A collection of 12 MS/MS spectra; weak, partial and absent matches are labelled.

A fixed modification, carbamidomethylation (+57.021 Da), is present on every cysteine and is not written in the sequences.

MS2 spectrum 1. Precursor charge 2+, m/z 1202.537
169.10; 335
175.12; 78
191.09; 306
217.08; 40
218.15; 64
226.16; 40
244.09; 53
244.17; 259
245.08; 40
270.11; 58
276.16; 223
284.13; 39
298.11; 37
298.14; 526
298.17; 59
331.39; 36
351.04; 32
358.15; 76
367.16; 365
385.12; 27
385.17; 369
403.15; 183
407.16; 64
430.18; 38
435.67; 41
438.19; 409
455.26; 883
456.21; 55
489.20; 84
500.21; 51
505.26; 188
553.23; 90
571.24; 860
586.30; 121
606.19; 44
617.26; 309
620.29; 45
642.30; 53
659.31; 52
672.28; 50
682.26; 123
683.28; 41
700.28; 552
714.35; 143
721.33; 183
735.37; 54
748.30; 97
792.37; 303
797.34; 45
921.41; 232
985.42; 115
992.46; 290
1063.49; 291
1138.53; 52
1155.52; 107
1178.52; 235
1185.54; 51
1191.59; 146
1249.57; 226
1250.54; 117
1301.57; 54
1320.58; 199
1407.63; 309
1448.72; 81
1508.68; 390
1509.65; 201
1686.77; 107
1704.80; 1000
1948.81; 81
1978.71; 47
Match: [Delta:H(2)C(2)]-AAESADEPVTSAADAAEATDSAEAK (strong, 90%)
Mods: an acetaldehyde adduct on the N-terminus; Matched intensity: 65%; Neutral mass: 2403.059 Da
Assigned peaks: {"y18": 1704.80, "b6": 571.24, "b7": 700.28, "b3": 298.14, "b5-18": 438.19, "y16": 1508.68, "b4": 385.17, "b4-18": 367.16, "b2": 169.10, "y15": 1407.63, "y8": 792.37, "y11": 1063.49, "y10": 992.46, "y12": 1178.52, "y9": 921.41, "y13": 1249.57, "y14": 1320.58, "y5": 505.26, "y7": 721.33, "int. ESAD": 403.15, "b7-18": 682.26, "b12": 1155.52, "y18-18": 1686.77, "b6-18": 553.23, "y2": 218.15, "b5": 456.21, "a7": 672.28, "b8": 797.34, "y6": 620.29, "int. DE": 245.08, "int. ES": 217.08}

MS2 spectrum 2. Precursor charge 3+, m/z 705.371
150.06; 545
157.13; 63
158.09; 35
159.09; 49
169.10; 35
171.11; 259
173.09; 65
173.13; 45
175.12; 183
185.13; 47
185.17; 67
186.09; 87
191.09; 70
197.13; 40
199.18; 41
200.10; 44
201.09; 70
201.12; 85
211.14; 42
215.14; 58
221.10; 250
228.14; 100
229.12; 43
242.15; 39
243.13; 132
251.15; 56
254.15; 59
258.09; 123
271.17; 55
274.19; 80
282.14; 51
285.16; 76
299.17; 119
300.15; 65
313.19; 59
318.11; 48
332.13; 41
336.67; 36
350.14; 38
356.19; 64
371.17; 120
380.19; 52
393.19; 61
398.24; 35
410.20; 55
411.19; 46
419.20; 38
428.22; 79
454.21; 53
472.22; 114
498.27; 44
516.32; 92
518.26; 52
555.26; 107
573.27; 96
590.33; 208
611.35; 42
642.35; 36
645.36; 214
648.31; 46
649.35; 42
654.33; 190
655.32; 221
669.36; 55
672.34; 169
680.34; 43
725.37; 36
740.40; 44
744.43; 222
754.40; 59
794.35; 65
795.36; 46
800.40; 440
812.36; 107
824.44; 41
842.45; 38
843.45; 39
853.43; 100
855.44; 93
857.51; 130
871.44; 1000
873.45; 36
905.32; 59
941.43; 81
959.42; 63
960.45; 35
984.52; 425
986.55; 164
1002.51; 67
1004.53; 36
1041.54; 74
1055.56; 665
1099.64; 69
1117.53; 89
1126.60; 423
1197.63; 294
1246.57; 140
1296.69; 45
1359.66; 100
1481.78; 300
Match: AVPCLTTVQALAAAVQGIEAM (strong, 90%)
Mods: only the fixed ones; Matched intensity: 44%; Neutral mass: 2113.091 Da
Assigned peaks: {"y9-18": 871.44, "y11-18": 1055.56, "y1": 150.06, "y8-18": 800.40, "y12-18": 1126.60, "b2": 171.11, "y2": 221.10, "int. PCLTTV": 672.34, "int. PCL": 371.17, "int. VQA": 299.17, "int. PCLT": 472.22, "int. QGIE": 428.22, "int. VQG": 285.16, "b10": 1041.54, "int. GIE": 300.15, "int. AVQG": 356.19, "int. QAL": 313.19, "int. GIE-18": 282.14, "y6": 648.31, "b13": 1296.69, "b8-18": 824.44, "y3-18": 332.13, "int. AAV": 242.15, "b8 13C": 843.45, "y3": 350.14, "b8": 842.45, "b7-18": 725.37, "int. VQGI": 398.24}

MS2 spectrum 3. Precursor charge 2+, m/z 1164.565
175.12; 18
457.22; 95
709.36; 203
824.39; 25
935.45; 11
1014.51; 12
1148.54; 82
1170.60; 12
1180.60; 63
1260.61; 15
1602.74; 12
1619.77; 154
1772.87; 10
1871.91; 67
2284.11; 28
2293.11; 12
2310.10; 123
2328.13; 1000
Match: RGQDGTFTVADVGSLN[Deamidated]GTYVNR (weak, 60%)
Neutral mass: 2327.115 Da
Assigned peaks: {"precursor": 2328.13, "y6": 709.36, "b16": 1619.77, "b4": 457.22, "b11": 1148.54, "y18": 1871.91, "y11": 1180.60, "y7": 824.39, "y1": 175.12, "b16-17": 1602.74}

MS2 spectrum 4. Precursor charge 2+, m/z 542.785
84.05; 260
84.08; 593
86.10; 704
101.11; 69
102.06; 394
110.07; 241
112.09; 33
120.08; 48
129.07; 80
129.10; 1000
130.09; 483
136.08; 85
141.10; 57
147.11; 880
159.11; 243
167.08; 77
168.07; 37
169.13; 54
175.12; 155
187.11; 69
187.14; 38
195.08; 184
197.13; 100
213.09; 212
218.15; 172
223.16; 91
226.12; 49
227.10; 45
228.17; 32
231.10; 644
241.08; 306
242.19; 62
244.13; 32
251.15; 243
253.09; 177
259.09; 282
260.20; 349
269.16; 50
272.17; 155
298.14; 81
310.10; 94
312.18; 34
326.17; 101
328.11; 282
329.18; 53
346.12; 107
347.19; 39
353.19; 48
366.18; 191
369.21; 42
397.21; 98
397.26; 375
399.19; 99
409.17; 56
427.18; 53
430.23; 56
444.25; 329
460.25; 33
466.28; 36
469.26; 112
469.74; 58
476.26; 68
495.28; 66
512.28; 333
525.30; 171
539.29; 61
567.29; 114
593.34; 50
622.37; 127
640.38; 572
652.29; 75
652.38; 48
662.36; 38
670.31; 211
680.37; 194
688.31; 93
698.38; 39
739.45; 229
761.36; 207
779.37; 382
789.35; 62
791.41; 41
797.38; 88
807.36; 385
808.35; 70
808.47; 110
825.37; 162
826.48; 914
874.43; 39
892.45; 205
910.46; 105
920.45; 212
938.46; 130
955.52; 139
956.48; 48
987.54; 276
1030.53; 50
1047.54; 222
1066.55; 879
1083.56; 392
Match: EESVKDHLK (very strong, 99%)
Mods: none; Matched intensity: 67%; Neutral mass: 1083.555 Da
Assigned peaks: {"y1-18": 129.10, "y7": 826.48, "y1": 147.11, "immonium L/I": 86.10, "a2": 231.10, "immonium K-17": 84.08, "y5": 640.38, "y1-17": 130.09, "a1": 102.06, "b7-18": 807.36, "y3": 397.26, "y2": 260.20, "y4": 512.28, "int. ESVK": 444.25, "b2-18": 241.08, "b2": 259.09, "b3-18": 328.11, "immonium E-18": 84.05, "int. HL": 251.15, "int. SV-28": 159.11, "immonium H": 110.07, "y6": 739.45, "b8-18": 920.45, "b6-18": 670.31, "int. DHL": 366.18, "int. DH": 253.09, "b7": 825.37, "y8": 955.52, "b8": 938.46, "y5-18": 622.37, "y8-18^2": 469.26, "y7-18": 808.47, "b3": 346.12, "a8": 910.46, "b6": 688.31, "int. HL-28": 223.16, "a7": 797.38, "b7-17": 808.35, "int. SV": 187.11, "immonium K": 101.11, "y2-18": 242.19, "int. SVKD": 430.23, "b4-18": 427.18, "y5-17^2": 312.18, "int. VK": 228.17, "int. KD": 244.13}

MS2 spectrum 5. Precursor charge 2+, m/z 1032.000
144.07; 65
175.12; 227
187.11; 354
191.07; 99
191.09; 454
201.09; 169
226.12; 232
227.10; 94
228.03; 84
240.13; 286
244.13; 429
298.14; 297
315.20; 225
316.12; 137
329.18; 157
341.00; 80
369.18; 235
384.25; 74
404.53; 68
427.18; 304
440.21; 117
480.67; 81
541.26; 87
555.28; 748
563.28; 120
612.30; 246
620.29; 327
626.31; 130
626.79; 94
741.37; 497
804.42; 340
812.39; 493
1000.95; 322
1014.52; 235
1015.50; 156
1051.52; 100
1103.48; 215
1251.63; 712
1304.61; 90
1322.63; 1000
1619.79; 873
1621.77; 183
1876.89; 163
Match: AEDKPAEAPAAEAAPEAEKPA (very strong, 99%)
Mods: none; Matched intensity: 70%; Neutral mass: 2061.985 Da
Assigned peaks: {"b14": 1322.63, "y17": 1619.79, "int. PEAEK": 555.28, "y13": 1251.63, "y7": 741.37, "b8": 812.39, "int. DK": 244.13, "y2": 187.11, "b4-17": 427.18, "int. PAE": 298.14, "int. APA": 240.13, "b6": 612.30, "int. PAEA": 369.18, "y3": 315.20, "b2": 201.09, "b19": 1876.89, "int. AEK": 329.18, "b3": 316.12, "y13^2": 626.31, "int. PAAEA": 440.21, "b11": 1051.52, "int. PE": 227.10, "b14-18": 1304.61, "b5": 541.26}

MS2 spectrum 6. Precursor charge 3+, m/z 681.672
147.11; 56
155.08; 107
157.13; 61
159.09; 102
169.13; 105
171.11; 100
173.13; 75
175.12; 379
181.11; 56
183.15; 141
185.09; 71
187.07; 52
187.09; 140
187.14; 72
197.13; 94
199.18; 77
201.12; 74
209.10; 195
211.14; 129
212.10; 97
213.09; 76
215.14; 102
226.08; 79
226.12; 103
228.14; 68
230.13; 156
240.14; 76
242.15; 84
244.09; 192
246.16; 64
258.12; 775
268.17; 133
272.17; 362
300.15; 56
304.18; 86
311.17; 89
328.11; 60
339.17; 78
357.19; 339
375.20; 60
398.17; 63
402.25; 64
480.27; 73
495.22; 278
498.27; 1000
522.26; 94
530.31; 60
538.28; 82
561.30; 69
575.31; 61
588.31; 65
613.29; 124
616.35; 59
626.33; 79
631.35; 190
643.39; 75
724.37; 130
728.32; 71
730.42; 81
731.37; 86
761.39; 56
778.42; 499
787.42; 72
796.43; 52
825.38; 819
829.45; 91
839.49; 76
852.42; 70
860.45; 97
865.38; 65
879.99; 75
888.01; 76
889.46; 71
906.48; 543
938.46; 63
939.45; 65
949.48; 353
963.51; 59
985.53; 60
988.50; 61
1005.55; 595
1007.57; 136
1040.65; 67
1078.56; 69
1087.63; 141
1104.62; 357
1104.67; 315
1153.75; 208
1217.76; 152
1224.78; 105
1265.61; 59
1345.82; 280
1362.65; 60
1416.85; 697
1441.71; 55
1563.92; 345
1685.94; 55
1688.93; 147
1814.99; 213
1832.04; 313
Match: ENLLGGPPPTELPDDPEPR (very strong, 99%)
Mods: none; Matched intensity: 23%; Neutral mass: 2041.994 Da
Assigned peaks: {"y4": 498.27, "y7": 825.38, "y1": 175.12, "y2": 272.17, "b2": 244.09, "y5": 613.29, "int. GGP": 212.10, "int. PPPTE": 522.26, "b2-18": 226.08, "b3-18": 339.17, "y6": 728.32, "int. LGG": 228.14, "y8": 938.46, "y12": 1362.65, "int. PDD": 328.11, "y11": 1265.61, "y13-18": 1441.71}

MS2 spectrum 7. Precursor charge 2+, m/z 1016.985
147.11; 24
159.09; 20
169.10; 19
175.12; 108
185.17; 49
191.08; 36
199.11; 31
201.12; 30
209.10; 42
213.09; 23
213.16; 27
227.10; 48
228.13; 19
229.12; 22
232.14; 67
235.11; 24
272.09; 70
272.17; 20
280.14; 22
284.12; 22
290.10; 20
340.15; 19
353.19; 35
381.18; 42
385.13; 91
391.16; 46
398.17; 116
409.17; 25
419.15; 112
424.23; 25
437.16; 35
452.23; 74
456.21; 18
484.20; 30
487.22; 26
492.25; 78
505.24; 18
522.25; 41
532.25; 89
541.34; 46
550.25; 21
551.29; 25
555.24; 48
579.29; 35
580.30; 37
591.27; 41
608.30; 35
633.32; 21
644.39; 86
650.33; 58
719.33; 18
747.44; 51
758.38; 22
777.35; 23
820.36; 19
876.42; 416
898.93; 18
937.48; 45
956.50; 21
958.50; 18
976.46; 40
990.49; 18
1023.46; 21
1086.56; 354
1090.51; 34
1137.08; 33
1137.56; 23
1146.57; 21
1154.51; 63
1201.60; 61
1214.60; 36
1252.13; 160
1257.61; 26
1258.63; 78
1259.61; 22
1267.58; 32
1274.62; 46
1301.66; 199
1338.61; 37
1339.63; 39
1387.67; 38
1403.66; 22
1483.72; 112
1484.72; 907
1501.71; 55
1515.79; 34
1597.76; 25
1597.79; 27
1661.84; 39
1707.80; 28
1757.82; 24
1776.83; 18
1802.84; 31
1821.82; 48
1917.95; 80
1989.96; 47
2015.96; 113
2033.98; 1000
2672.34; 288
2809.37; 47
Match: N[Deamidated]SSFLPEGNPLPEASPYGR (moderate, 65%); NSSFLPEGN[Deamidated]PLPEASPYGR (very weak, 30%)
Neutral mass: 2031.955 Da
Assigned peaks, taking the likeliest candidate: {"y8": 876.42, "y10": 1086.56, "int. PEGN": 398.17, "y14": 1483.72, "b4-18": 419.15, "y1": 175.12, "b5-18": 532.25, "y18": 1917.95, "y4": 492.25, "b3-18": 272.09, "y2": 232.14, "y6": 650.33, "a5": 522.25, "y5": 579.29, "b4": 437.16, "y12": 1257.61, "a4": 409.17, "int. PEG": 284.12, "b5": 550.25, "b3": 290.10}

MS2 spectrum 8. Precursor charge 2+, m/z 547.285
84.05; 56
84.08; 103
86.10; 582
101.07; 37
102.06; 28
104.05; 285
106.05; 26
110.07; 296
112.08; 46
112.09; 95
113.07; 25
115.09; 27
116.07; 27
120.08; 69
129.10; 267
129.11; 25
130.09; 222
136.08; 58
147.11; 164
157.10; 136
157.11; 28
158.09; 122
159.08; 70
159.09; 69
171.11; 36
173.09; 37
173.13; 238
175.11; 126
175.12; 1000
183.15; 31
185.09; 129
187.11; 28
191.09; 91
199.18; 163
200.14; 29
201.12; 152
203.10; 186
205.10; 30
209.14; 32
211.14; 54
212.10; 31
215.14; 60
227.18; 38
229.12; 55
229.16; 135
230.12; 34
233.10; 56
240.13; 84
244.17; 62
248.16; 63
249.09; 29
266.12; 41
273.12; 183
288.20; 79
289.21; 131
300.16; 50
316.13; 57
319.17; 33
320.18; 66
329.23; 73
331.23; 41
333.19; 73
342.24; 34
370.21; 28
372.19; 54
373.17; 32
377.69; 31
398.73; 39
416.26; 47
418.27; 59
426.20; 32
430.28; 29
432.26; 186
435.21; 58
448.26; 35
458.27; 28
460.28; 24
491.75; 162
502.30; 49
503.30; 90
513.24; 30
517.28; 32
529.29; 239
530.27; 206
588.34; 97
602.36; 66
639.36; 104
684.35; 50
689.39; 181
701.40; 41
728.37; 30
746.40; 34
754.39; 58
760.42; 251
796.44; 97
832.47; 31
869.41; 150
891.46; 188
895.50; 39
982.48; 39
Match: TTMATGAEALK (strong, 90%)
Mods: none; Matched intensity: 31%; Neutral mass: 1092.555 Da
Assigned peaks: {"immonium L/I": 86.10, "immonium M": 104.05, "y1-18": 129.10, "y8": 760.42, "y1-17": 130.09, "y9": 891.46, "b2": 203.10, "y7": 689.39, "y1": 147.11, "b2-18": 185.09, "a2": 175.11, "immonium K-17": 84.08, "y6": 588.34, "b3-18": 316.13, "immonium E-18": 84.05, "y3": 331.23, "immonium E": 102.06, "y4": 460.28}

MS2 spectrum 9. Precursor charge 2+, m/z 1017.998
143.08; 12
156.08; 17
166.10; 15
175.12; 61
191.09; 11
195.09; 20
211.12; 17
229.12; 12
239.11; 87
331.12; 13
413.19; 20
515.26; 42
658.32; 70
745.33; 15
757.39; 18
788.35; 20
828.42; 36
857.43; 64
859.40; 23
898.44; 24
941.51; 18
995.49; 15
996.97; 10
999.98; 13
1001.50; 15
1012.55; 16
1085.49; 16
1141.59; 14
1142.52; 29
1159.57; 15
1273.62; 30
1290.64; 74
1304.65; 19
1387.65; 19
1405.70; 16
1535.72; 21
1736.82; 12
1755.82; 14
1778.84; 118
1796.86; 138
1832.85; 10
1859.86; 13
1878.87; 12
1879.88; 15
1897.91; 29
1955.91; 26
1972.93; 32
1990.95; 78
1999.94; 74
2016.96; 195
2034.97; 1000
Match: VELGTETYEAIAVPAEGER via the M+1 peak (strong, 90%)
Mods: none; Matched intensity: 10%; Neutral mass: 2033.981 Da (M+1 peak)
Assigned peaks: {"y6": 658.32, "y1": 175.12, "y8": 828.42, "y12": 1304.65, "y9": 941.51, "y7": 757.39, "y10": 1012.55, "y13": 1405.70, "y11": 1141.59, "b2": 229.12}

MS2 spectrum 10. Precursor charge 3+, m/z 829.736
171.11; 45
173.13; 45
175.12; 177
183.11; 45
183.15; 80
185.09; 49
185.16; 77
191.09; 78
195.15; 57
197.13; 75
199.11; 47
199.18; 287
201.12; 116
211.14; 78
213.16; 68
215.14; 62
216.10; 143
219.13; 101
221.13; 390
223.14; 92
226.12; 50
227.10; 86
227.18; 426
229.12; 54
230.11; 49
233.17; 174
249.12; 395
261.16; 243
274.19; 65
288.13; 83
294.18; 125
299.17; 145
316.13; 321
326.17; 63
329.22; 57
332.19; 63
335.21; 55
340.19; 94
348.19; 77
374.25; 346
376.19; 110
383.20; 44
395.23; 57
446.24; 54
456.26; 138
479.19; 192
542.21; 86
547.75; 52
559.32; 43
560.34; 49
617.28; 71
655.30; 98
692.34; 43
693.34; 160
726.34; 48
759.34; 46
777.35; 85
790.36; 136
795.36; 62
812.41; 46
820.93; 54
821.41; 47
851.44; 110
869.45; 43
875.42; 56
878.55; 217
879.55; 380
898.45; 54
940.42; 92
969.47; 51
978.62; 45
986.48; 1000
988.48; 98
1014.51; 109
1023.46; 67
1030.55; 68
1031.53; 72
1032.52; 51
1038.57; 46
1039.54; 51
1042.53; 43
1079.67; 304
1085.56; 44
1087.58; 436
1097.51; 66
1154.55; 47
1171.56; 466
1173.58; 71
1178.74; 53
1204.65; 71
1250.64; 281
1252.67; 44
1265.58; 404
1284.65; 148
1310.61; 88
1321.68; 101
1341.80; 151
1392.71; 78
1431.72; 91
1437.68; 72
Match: TFVTDGSSPMAAAYGSERPALGTLS via the M+1 peak (strong, 90%)
Mods: none; Matched intensity: 18%; Neutral mass: 2486.186 Da (M+1 peak)
Assigned peaks: {"y11": 1087.58, "b2": 249.12, "a2": 221.13, "y12": 1250.64, "y2-18": 201.12, "y13": 1321.68, "y2": 219.13, "b8-18": 777.35, "y14": 1392.71, "b3": 348.19, "y10": 1030.55, "b10": 1023.46, "b8": 795.36}

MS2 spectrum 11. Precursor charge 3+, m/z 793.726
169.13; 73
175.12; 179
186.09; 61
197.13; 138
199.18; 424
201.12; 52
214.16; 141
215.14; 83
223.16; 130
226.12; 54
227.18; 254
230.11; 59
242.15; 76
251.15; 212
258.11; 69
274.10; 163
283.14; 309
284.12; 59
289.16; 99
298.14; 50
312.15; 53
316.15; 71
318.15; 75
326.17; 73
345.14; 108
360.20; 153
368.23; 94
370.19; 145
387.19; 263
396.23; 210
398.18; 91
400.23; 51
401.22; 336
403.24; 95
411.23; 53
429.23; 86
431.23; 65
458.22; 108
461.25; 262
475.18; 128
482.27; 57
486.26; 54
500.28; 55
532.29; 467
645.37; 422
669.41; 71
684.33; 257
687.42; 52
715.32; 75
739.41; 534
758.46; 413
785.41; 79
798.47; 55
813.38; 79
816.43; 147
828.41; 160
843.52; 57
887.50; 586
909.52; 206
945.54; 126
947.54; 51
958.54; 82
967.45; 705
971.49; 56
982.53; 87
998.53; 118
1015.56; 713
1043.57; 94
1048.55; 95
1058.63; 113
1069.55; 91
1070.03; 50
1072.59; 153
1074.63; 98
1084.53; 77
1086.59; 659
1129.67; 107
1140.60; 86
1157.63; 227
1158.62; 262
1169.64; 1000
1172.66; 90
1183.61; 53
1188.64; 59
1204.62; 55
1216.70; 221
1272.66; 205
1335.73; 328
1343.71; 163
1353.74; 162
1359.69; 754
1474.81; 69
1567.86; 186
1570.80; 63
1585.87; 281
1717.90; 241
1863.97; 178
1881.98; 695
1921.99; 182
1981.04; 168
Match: VATDVPVPDFDAALPGEPADPER via the M+1 peak (moderate, 80%)
Neutral mass: 2378.156 Da (M+1 peak)
Assigned peaks: {"y9": 967.45, "y3": 401.22, "b4": 387.19, "y6": 684.33, "y1": 175.12, "y7-18^2": 398.18, "y7": 813.38, "b5": 486.26}

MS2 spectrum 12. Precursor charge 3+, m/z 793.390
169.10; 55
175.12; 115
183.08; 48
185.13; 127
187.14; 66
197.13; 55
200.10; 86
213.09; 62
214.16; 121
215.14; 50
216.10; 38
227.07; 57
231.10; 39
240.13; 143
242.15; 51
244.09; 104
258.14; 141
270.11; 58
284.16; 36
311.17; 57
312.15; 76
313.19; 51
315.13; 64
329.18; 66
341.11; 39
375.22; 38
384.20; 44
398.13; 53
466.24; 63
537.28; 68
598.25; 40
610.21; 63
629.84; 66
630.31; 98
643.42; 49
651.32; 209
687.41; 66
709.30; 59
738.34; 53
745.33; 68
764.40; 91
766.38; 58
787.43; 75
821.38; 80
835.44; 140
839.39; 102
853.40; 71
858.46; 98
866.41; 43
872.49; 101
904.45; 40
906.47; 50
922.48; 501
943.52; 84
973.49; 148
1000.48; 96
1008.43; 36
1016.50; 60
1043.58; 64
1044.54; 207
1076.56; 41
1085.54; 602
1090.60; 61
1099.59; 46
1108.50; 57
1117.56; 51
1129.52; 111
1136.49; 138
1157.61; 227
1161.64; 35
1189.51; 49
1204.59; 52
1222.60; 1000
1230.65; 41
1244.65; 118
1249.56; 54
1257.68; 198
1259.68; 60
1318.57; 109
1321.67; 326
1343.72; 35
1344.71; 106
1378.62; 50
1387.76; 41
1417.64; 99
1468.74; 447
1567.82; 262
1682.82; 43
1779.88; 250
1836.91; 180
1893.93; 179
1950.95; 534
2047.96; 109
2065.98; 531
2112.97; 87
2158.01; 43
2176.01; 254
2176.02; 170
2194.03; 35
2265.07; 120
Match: IAQDGGGPDVFVHYSAINASGFR (very strong, 99%)
Mods: none; Matched intensity: 55%; Neutral mass: 2377.148 Da
Assigned peaks: {"y11": 1222.60, "y10": 1085.54, "y19": 1950.95, "y20": 2065.98, "y9": 922.48, "y13": 1468.74, "y12": 1321.67, "y16": 1779.88, "y6": 651.32, "y17": 1836.91, "y18": 1893.93, "y21-18": 2176.02, "y8": 835.44, "b2": 185.13, "y22": 2265.07, "y1": 175.12, "y20-18": 2047.96, "int. QD": 244.09, "b20^2": 1000.48, "y7": 764.40, "int. AQ": 200.10, "int. PDV": 312.15, "y5": 537.28, "int. AQD": 315.13, "y4": 466.24, "int. PD": 213.09, "int. GPD": 270.11, "y11-18": 1204.59, "b3": 313.19, "int. FVH": 384.20, "y15": 1682.82, "int. ASG": 216.10, "y21": 2194.03}

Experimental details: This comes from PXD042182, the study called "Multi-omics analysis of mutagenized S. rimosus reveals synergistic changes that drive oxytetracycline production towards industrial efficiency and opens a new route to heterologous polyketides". Taxon: Streptomyces rimosus subsp. rimosus. Multi-omics comparison of wild-type Streptomyces rimosus with a classical-mutagenesis oxytetracycline hyperproducer, and a derivative in which the oxytetracycline cluster was deleted, grown in mannitol minimal medium. Label-free proteomes were taken during the oxytetracycline production phase (24 h) in biological triplicates. The runs here are MaxQuant peak-list partitions that each contain spectra from all samples. Digestion enzyme: trypsin. Instrument used: Q Exactive HF. Processing: isotope clusters collapsed and converted to charge 1; other peaks left as measured.